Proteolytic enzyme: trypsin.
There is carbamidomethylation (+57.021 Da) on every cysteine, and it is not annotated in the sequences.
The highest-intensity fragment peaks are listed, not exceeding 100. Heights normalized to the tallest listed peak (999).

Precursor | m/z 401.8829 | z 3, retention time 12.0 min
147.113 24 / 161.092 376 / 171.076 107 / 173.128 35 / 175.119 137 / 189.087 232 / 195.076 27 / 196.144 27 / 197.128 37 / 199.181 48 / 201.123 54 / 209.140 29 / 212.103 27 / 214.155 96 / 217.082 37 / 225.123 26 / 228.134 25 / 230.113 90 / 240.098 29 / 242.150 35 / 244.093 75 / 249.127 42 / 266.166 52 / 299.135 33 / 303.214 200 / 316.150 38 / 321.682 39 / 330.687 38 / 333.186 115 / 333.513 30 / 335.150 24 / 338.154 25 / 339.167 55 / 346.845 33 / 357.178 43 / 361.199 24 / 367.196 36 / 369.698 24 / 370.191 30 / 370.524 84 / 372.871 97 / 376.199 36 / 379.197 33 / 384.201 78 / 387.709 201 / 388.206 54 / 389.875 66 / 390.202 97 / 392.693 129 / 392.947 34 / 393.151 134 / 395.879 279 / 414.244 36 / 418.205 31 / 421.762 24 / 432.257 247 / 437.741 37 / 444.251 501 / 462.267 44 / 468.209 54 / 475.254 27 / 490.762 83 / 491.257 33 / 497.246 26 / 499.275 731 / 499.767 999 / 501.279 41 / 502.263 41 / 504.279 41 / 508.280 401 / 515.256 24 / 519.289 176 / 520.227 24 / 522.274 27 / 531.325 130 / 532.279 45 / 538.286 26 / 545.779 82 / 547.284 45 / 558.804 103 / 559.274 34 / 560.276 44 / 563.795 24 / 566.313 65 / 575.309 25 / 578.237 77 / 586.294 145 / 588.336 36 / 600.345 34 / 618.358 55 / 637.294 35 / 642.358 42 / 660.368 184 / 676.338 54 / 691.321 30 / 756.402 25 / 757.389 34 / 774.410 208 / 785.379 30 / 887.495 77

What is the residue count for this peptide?
Number of residues: 10.

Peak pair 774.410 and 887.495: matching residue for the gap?
Delta = 113.085; match: leucine or isoleucine (L/I) (residue mass 113.084).

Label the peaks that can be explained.
y8-NH3++ at 499.767, y8-H2O++ at 499.275, y7++ at 444.251, y8++ at 508.280, a2+ at 161.092, precursor-H2O+++ at 395.879, y3+ at 432.257, b2+ at 189.087, y6+ at 774.410, y6++ at 387.709, y2+ at 303.214, y5+ at 660.368, y1+ at 175.119, y4+ at 531.325, b2-H2O+ at 171.076, y9++ at 558.804, y9+++ at 372.871, QL-CO internal at 214.155, TQ internal at 230.113, y7+ at 887.495, NE internal at 244.093, LNE-H2O internal at 339.167, y4++ at 266.166, LNE internal at 357.178, y5-H2O+ at 642.358, y5-H2O++ at 321.682, y5++ at 330.687, y3-H2O+ at 414.244, QL internal at 242.150, y6-NH3+ at 757.389, b3-H2O+ at 299.135, y6-NH3++ at 379.197, TQ-H2O internal at 212.103, LN internal at 228.134, y6-H2O+ at 756.402

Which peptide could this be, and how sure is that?
STQLNEVEKR
Posterior probability: 99%